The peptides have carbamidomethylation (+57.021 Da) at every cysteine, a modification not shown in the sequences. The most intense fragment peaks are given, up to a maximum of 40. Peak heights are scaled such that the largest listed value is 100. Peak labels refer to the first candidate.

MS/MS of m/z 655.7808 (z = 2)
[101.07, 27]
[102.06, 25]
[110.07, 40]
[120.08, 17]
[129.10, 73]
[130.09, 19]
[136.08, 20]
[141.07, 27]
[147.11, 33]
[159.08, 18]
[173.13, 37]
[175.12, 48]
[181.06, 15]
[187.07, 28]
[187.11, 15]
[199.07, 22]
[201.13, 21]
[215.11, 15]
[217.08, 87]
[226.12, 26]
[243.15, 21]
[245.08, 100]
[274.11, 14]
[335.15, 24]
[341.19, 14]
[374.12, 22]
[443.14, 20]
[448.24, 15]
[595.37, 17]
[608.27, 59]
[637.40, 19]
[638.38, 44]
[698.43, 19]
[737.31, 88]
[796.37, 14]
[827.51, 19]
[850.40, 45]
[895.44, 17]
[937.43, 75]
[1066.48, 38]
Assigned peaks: 245.08 [b2], 737.31 [y5], 217.08 [a2], 937.43 [y7], 608.27 [y4], 175.12 [y1], 850.40 [y6], 1066.48 [y8], 173.13 [internal SL-CO], 102.06 [imm. E], 335.15 [y2], 374.12 [b3], 201.13 [internal SL], 443.14 [b4-H2O], 448.24 [y3]
Putative IDs: {"DEESLECLCR": "99%"}
Modified residues: only the fixed ones
Elemental formula: C50H83N15O22S2
Error: +14.6 ppm
Matched intensity: 54%
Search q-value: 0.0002
Specificity: one end was not made by the enzyme
Order not fixed by the main ion series: D1-E2

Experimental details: Sample from Homo sapiens. Sample details: strain: HK-2; material: cells. The protein sample was treated with trypsin for digestion. Run on Q Exactive, fragmented with HCD.